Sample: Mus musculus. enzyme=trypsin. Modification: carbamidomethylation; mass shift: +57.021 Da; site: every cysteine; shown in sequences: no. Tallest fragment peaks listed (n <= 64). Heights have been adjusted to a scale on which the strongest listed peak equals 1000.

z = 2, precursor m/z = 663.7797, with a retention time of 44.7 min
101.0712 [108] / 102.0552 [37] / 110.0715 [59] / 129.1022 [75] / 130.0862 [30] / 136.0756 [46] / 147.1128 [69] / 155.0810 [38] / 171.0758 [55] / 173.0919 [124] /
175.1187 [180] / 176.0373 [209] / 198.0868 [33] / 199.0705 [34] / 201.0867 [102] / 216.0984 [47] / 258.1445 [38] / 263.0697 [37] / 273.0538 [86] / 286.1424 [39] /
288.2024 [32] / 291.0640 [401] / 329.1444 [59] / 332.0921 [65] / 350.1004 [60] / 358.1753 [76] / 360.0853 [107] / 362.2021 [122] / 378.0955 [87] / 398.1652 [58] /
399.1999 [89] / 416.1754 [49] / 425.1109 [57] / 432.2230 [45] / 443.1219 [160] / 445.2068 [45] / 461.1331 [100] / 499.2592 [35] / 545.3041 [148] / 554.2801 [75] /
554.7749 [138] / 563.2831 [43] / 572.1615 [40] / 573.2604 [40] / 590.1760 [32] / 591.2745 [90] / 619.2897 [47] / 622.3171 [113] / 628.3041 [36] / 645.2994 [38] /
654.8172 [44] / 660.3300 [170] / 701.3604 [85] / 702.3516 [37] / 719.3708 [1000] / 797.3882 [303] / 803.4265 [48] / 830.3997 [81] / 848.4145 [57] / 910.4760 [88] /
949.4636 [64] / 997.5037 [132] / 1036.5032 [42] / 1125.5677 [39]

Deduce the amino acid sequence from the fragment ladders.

A neutral mass of 1325.545 Da follows from the precursor at m/z 663.7797 with charge 2+.

y series, C-terminal residue first, counted from water plus a proton (19.018):
y1 147.1128: +128.0950 = K
y3 362.2021: +215.0893 = a gap that could be N + T, or Q + S
y5 622.3171: +260.1150 = a gap that could be L/I + M(+15.99), or P + Y
y6 719.3708: +97.0537 = P
y7 848.4145: +129.0437 = E
y8 949.4636: +101.0491 = T
y9 1036.5032: +87.0396 = S
MH+ - last y ion: 290.05 = an unread stretch

b series, read from the N-terminus, beginning at a proton (1.007):
b1 176.0373: +175.0300 = M(+15.99) with the terminal +27.99
b2 291.0640: +115.0267 = D
b3 378.0955: +87.0315 = S

Partial sequence: (fo)-M(ox)DSTEP(260.1150 Da)(215.0893 Da)K.

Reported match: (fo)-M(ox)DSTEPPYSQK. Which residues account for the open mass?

- PY: calculated 260.116, observed 260.1150
- SQ: calculated 215.091, observed 215.0893
Calculated mass 1325.545 Da; observed 1325.545 Da.

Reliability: fairly confident
Peaks accounted for:
m/z 147.1128: y1
m/z 362.2021: y3
m/z 622.3171: y5
m/z 719.3708: y6
m/z 848.4145: y7
m/z 949.4636: y8
m/z 1036.5032: y9
m/z 176.0373: b1
m/z 291.0640: b2
m/z 378.0955: b3
m/z 129.1022: y1-18
m/z 130.0862: y1-17
m/z 258.1445: y2-17
m/z 701.3604: y6-18
m/z 702.3516: y6-17
m/z 830.3997: y7-18
m/z 273.0538: b2-18
m/z 360.0853: b3-18
m/z 461.1331: b4-18
m/z 590.1760: b5-18
m/z 263.0697: a2
m/z 350.1004: a3
m/z 198.0868: internal-SQ-18
m/z 216.0984: internal-SQ
m/z 358.1753: internal-PPY
m/z 445.2068: internal-PPYS
m/z 101.0712: imm. Q
m/z 102.0552: imm. E
m/z 136.0756: imm. Y